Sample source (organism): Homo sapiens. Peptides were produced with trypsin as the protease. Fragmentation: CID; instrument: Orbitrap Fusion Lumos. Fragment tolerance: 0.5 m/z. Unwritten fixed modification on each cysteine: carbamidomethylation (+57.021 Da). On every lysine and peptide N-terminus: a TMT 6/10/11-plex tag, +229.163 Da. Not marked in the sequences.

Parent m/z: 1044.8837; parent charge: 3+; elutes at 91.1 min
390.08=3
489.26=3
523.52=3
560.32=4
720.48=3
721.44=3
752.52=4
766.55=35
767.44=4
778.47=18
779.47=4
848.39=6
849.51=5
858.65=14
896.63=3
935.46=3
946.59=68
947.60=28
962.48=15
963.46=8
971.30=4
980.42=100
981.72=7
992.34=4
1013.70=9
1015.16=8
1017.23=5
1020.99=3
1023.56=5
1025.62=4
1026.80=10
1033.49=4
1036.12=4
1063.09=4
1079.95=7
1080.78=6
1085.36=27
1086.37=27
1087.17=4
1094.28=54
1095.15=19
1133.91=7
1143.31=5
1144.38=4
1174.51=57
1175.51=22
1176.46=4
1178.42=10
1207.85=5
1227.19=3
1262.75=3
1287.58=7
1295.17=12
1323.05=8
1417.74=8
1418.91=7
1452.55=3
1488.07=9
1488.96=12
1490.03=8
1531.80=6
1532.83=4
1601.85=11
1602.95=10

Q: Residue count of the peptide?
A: Residues: 23.

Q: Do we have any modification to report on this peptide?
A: No, none.

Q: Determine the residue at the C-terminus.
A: Lysine, K.

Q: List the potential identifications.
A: CVACQNPDKPSPSTSVPAPASFK
ID confidence: 99%
Not ruled out: none close

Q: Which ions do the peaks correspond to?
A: 980.42 y15 2+; 946.59 y7; 1174.51 b8; 1094.28 b16 2+; 766.55 b9 2+; 947.60 y7 iso1; 1086.37 y17 2+; 1175.51 b8 iso1; 778.47 y5; 962.48 b6; 858.65 b11 2+ or y20 3+; 1601.85 y14; 1178.42 b18 2+; 1602.95 y14 iso1; 1323.05 y21 2+; 963.46 b6 iso1; 1417.74 y12; 1418.91 y12 iso1; 1531.80 b9; 848.39 b5; 1143.31 y18 2+; 560.32 b3; 1532.83 b9 iso1; 779.47 y5 iso1; 720.48 b4; 489.26 b2